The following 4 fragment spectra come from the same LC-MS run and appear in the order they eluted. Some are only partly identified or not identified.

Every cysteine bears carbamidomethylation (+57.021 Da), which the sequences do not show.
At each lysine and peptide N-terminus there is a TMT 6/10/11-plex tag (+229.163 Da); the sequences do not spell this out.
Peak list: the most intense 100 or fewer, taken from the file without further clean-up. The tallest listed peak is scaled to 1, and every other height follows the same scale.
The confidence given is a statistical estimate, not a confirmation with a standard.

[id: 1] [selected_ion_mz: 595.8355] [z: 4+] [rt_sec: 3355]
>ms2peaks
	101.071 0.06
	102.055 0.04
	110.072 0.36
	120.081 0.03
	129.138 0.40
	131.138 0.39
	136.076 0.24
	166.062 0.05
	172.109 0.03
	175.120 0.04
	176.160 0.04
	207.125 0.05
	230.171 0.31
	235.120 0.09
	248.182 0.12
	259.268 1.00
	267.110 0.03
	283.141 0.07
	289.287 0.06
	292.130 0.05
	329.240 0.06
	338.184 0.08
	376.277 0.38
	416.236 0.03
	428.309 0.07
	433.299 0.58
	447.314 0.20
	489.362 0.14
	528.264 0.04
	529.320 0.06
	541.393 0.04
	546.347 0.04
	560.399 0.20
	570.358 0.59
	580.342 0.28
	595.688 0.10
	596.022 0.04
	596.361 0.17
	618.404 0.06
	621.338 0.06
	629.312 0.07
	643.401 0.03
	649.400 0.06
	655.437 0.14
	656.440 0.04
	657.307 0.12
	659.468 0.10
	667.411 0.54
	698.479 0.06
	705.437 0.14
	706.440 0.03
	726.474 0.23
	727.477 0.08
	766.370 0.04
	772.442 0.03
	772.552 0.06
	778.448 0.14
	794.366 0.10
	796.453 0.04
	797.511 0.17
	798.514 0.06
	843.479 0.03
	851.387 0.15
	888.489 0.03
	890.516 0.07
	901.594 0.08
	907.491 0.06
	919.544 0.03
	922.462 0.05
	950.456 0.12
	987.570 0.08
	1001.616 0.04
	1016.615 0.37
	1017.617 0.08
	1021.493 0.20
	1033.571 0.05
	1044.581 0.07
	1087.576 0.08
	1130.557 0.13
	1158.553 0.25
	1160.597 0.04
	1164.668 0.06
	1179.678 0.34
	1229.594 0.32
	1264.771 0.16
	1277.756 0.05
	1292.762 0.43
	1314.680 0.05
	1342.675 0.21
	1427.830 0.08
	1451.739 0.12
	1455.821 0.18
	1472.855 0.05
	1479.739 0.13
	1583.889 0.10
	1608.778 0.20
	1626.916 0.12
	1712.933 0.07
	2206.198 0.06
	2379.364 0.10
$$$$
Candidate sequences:
1. SN(-nh3)NEHGVAHAIHELVLAK 35%
2. SNN(-nh3)EHGVAHAIHELVLAK 35%
Localization is not certain.
Labelled peaks for the first candidate: 102.055 [immonium E] | 110.072 [immonium H] | 129.138 [tag reporter] | 131.138 [tag reporter] | 230.171 [whole tag] | 376.277 [y1+] | 447.314 [y2+] | 528.264 [b3+] | 560.399 [y3+] | 629.312 [a4+] | 657.307 [b4+] | 659.468 [y4+] | 766.370 [a5+] | 772.552 [y5+] | 794.366 [b5+] | 851.387 [b6+] | 901.594 [y6+] | 922.462 [a7+] | 950.456 [b7+] | 1021.493 [b8+] | 1130.557 [a9+] | 1158.553 [b9+] | 1229.594 [b10+] | 1314.680 [a11+] | 1342.675 [b11+] | 1451.739 [a12+] | 1479.739 [b12+] | 1608.778 [b13+]

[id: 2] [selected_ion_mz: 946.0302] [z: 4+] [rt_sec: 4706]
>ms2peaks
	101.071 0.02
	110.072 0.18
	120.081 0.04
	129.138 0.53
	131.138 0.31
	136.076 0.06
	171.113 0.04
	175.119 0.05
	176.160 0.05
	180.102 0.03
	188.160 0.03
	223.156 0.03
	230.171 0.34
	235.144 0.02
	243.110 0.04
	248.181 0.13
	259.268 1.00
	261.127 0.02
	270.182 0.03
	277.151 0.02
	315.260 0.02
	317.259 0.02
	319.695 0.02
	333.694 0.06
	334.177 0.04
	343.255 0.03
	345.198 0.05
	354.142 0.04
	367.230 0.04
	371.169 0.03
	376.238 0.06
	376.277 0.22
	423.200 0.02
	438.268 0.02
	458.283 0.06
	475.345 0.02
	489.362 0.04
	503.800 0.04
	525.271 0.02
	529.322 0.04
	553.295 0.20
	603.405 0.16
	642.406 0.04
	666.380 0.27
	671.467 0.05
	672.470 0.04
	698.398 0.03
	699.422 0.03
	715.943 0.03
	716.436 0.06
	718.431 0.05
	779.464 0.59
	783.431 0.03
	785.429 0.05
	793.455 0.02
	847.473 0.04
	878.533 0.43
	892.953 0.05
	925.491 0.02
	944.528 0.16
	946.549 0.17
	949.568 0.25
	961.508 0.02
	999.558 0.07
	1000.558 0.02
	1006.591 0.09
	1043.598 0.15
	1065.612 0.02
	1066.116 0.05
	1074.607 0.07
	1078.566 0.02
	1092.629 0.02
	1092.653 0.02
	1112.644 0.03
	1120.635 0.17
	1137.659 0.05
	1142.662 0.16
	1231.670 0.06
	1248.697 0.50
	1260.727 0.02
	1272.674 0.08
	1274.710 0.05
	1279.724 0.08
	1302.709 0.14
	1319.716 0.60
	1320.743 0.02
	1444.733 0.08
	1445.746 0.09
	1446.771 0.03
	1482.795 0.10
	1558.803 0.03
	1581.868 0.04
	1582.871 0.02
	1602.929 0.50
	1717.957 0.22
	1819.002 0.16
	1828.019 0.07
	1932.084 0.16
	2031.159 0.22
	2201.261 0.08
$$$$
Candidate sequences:
1. HADIIVAGNQAYVAVVLTNGNKGAVEN(deam)NLK 98%
Modifications: deamidation on N27; Chemical formula: C159[13C]12H281N42[15N]3O50; Theoretical neutral mass: 3780.1143 Da; Backbone bonds with an ion: 20 of 29; Protein: Probable spore germination lipoprotein YhcN (yhcN, P54598)
Labelled peaks: 101.071 [immonium Q] | 110.072 [immonium H] | 129.138 [tag reporter] | 131.138 [tag reporter] | 136.076 [immonium Y] | 171.113 [internal VA] | 230.171 [whole tag] | 243.110 [internal NQ] | 270.182 [internal VAV] | 277.151 [b3++] | 333.694 [b4++] | 334.177 [internal AYV] | 367.230 [b1+] | 371.169 [internal AGNQ] | 376.277 [y1+] | 438.268 [b2+] | 489.362 [y2+] | 503.800 [b8++] | 553.295 [b3+] | 603.405 [y3+] | 666.380 [b4+] | 716.436 [y9++] | 718.431 [y4+] | 779.464 [b5+] | 793.455 [y11-NH3++] | 847.473 [y5+] | 878.533 [b6+] | 949.568 [b7+] | 1006.591 [b8+] | 1074.607 [y8+] | 1120.635 [b9+] | 1231.670 [b10-NH3+] | 1248.697 [b10+] | 1302.709 [b11-NH3+] | 1482.795 [b12+] | 1581.868 [b13+] | 1582.871 [b13+ iso1] | 1602.929 [y11+]

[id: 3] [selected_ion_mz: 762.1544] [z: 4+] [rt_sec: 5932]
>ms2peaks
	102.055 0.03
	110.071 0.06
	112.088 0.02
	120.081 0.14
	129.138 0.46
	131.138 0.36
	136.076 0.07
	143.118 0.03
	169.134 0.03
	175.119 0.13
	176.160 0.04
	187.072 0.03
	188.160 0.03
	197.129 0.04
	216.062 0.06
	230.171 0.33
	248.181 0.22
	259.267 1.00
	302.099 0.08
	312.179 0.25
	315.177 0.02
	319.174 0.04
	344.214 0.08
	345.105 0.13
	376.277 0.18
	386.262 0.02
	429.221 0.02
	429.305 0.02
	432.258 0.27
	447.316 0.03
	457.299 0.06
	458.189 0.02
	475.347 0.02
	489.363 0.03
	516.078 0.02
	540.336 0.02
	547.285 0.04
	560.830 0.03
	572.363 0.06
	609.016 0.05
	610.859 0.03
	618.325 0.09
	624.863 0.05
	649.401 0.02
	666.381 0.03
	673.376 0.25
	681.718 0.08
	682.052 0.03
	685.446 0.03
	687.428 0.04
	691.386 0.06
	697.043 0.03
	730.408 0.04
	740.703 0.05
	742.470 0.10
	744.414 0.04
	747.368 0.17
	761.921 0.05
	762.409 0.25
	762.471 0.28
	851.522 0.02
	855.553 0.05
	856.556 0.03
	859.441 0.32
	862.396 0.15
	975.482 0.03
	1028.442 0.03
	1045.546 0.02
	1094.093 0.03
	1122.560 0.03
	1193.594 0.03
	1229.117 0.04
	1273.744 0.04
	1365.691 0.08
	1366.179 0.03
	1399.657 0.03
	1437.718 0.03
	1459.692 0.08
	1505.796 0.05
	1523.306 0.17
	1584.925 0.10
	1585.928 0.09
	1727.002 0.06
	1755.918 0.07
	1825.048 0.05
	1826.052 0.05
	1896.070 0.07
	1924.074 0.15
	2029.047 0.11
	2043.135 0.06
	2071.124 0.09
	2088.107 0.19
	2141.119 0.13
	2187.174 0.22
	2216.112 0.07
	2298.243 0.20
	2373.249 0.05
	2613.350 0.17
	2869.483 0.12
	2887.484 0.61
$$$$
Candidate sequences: unidentified

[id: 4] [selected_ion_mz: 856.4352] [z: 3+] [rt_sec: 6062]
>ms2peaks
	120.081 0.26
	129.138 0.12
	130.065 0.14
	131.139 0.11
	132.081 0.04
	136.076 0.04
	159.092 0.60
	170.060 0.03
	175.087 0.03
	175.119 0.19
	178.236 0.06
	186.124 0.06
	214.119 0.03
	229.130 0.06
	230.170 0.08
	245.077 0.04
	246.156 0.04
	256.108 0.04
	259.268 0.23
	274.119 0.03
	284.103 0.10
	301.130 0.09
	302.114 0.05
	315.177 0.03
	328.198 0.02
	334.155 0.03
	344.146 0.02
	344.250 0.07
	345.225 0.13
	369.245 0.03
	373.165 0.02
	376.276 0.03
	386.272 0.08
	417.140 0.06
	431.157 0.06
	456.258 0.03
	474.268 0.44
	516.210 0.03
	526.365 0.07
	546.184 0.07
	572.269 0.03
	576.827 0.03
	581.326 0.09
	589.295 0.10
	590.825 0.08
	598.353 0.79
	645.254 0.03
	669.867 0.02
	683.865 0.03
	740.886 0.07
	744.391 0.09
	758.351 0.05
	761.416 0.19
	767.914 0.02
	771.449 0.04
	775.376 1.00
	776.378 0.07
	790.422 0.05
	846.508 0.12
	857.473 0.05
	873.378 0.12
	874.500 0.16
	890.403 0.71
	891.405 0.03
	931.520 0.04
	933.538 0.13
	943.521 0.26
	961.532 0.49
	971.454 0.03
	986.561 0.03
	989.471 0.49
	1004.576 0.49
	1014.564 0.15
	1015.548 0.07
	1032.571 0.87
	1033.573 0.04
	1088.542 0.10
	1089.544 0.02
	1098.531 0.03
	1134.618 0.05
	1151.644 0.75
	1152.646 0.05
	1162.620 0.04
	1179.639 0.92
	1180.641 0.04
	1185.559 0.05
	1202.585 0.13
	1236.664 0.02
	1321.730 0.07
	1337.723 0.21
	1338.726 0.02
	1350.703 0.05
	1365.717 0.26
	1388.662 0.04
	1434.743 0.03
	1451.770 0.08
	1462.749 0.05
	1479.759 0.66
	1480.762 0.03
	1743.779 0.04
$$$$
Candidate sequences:
1. RPDYISAFWNVVN(deam)WDEVAR 99%
Modifications: deamidation on N13; Chemical formula: C116[13C]4H172N29[15N]O33; Theoretical neutral mass: 2566.2808 Da; Backbone bonds with an ion: 17 of 18; Protein: Superoxide dismutase [Mn] (sodA, P54375)
Labelled peaks: 120.081 [immonium F] | 129.138 [tag reporter] | 131.139 [tag reporter] | 136.076 [immonium Y] | 159.092 [immonium W] | 175.119 [y1+] | 186.124 [internal NV-CO] | 214.119 [internal NV] | 229.130 [y2-NH3+] | 230.170 [whole tag] | 245.077 [internal DE] | 246.156 [y2+] | 274.119 [internal N(deam)W-CO] | 301.130 [internal WN] | 302.114 [internal N(deam)W] | 328.198 [y3-NH3+] | 334.155 [internal FW] | 344.146 [internal DEV] | 345.225 [y3+] | 386.272 [b1+] | 417.140 [internal N(deam)WD] | 431.157 [internal WDE] | 456.258 [y4-H2O+] | 474.268 [y4+] | 516.210 [internal VN(deam)WD] | 546.184 [internal N(deam)WDE] | 572.269 [y5-NH3+] | 581.326 [b3-NH3+] | 589.295 [y5+] | 598.353 [b3+] | 744.391 [b4-NH3+] | 758.351 [y6-NH3+] | 761.416 [b4+] | 775.376 [y6+] | 776.378 [y6+ iso1] | 846.508 [a5+] | 873.378 [y7-NH3+] | 874.500 [b5+] | 890.403 [y7+] | 891.405 [y7+ iso1] | 933.538 [a6+] | 943.521 [b6-H2O+] | 961.532 [b6+] | 971.454 [y8-H2O+] | 989.471 [y8+] | 1004.576 [a7+] | 1014.564 [b7-H2O+] | 1015.548 [b7-NH3+] | 1032.571 [b7+] | 1033.573 [b7+ iso1] | 1088.542 [y9+] | 1089.544 [y9+ iso1] | 1151.644 [a8+] | 1152.646 [a8+ iso1] | 1162.620 [b8-NH3+] | 1179.639 [b8+] | 1180.641 [b8+ iso1] | 1185.559 [y10-NH3+] | 1202.585 [y10+] | 1337.723 [a9+] | 1338.726 [a9+ iso1] | 1365.717 [b9+] | 1388.662 [y11+] | 1451.770 [a10+] | 1479.759 [b10+] | 1480.762 [b10+ iso1]

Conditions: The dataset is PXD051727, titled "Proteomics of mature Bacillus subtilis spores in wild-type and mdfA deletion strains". The sample was sourced from Bacillus subtilis PY79. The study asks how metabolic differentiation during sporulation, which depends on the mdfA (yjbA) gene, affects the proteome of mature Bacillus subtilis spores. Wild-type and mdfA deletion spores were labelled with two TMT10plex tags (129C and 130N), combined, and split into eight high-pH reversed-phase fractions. Enzyme used for proteolysis: trypsin. Data were collected on Orbitrap Fusion.